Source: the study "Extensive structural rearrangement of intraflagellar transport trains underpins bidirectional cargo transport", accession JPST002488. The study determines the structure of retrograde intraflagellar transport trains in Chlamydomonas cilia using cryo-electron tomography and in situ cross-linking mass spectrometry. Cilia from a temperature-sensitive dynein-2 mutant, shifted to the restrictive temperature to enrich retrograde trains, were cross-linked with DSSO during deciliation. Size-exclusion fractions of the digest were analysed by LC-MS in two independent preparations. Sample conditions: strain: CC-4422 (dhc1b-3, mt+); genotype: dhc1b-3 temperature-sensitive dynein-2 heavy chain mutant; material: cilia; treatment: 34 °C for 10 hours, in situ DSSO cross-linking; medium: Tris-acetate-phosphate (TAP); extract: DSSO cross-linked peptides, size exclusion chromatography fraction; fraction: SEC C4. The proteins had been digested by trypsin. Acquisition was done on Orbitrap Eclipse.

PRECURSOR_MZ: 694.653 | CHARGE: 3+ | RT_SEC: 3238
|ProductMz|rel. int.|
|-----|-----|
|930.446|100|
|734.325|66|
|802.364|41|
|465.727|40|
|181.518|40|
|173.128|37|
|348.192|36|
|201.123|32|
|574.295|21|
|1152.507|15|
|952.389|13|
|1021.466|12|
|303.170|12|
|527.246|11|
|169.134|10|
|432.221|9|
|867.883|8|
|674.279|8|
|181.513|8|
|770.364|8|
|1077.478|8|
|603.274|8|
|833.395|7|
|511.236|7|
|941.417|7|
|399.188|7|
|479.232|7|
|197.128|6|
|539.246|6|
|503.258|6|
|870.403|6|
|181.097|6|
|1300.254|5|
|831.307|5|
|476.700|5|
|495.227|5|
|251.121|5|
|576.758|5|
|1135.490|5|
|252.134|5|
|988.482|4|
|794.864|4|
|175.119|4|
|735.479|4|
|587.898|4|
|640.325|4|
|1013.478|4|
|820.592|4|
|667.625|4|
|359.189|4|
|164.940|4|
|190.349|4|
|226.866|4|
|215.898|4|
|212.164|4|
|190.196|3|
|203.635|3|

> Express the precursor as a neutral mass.
In daltons, 2080.937, from (m/z − 1.00728) × 3.

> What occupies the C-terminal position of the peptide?
Arginine (R).

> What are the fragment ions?
  169.134 int(PV-CO)
  173.128 a2
  175.119 y1
  181.097 y3++
  197.128 int(PV)
  201.123 b2
  252.134 y5++
  348.192 b3
  399.188 int(PTAE)
  432.221 y4
  465.727 y9++
  479.232 b4
  503.258 y5
  527.246 int(PTAEQ)
  539.246 y10++
  574.295 y6
  603.274 y11++
  674.279 int(PTAEQM[Oxidation])
  734.325 y7
  770.364 y15-CH4SO++
  802.364 y15++
  833.395 y8
  867.883 y16++
  930.446 y9
  941.417 y17++
  1013.478 y10-CH4SO
  1077.478 y10
  1135.490 b10-NH3
  1152.507 b10

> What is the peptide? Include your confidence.
TVFMPTAEQM[Oxidation]PVC[Carbamidomethyl]AAAGER (high, 99%)

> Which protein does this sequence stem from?
Uncharacterized protein (CHLRE_02g145850v5, A8J0X0), residues 95 to 113.

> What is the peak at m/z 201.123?
At m/z 201.123 the ion is b2, which denotes the first 2 residues (TV), charge 1+.